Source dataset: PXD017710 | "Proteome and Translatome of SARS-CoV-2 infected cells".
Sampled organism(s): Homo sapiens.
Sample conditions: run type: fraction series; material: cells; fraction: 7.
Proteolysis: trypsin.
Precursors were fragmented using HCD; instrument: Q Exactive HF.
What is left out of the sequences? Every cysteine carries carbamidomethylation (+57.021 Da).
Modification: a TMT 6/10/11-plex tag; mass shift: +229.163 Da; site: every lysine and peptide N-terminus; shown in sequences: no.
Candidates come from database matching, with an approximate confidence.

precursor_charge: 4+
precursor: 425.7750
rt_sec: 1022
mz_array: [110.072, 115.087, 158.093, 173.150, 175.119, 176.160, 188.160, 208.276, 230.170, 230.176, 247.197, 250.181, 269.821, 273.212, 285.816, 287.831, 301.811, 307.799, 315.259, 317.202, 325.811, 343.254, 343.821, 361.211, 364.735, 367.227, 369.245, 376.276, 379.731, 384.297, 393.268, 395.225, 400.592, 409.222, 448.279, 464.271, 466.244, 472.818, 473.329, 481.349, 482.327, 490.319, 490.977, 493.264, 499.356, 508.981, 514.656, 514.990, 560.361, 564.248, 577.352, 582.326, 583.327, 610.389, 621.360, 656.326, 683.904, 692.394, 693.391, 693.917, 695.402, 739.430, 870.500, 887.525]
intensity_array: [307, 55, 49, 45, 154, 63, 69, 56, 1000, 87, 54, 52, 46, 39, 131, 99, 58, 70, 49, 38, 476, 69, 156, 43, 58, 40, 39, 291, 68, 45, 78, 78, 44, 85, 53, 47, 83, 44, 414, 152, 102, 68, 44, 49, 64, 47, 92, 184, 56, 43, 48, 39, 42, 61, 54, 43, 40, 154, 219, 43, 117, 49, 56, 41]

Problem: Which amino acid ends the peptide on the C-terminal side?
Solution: That is lysine (K).

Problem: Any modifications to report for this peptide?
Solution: No modification to report.

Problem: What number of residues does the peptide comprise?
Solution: 8 amino acid residues.

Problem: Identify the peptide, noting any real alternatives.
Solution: LRQENKPK
Assignment confidence: 0.99

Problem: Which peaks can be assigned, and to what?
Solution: 230.170 is intact tag | 250.181 is b2 2+ | 315.259 is a1 | 343.254 is b1 | 376.276 is y1 | 472.818 is y4 2+ | 473.329 is y2 | 481.349 is b2-H2O | 482.327 is b2-NH3 | 499.356 is b2 | 610.389 is b3-NH3 | 739.430 is b4-NH3 | 870.500 is b5

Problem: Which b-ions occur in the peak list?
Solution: b1, b2 and b5.